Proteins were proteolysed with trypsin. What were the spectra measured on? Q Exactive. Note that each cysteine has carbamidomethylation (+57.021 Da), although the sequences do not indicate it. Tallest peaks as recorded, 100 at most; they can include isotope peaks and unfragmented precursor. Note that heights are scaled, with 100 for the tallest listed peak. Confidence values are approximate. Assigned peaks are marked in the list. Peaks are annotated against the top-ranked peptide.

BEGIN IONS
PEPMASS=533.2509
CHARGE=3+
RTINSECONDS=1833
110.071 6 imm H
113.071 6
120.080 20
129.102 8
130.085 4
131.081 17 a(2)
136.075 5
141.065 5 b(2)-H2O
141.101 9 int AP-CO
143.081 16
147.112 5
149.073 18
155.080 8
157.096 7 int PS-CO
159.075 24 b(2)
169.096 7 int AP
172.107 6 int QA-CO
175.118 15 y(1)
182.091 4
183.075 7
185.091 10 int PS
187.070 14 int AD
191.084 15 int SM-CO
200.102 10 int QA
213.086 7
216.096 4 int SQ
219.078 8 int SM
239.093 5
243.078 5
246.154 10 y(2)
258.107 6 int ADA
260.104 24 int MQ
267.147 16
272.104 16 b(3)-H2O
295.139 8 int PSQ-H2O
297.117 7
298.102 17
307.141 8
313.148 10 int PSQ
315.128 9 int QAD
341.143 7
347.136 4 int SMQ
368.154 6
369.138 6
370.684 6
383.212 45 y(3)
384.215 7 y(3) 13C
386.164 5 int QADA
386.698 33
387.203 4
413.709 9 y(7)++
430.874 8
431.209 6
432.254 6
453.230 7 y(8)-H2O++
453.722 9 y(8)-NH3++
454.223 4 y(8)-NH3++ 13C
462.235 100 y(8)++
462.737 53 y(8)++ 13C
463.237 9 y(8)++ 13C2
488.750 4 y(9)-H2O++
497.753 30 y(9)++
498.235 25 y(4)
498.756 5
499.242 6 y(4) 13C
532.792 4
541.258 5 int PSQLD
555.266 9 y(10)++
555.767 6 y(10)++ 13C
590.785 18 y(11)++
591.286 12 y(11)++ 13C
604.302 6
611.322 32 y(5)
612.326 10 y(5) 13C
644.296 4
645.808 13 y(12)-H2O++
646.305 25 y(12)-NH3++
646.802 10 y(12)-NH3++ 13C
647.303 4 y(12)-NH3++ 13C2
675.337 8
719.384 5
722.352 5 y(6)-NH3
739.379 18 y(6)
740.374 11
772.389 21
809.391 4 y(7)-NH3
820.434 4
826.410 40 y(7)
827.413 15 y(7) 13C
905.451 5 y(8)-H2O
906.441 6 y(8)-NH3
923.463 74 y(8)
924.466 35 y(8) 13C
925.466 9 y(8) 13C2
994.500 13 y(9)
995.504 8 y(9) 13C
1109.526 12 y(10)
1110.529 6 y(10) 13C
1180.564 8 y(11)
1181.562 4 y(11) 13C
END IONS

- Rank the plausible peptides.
  ASMQADAPSQLDHAR
Confidence in the match: 99%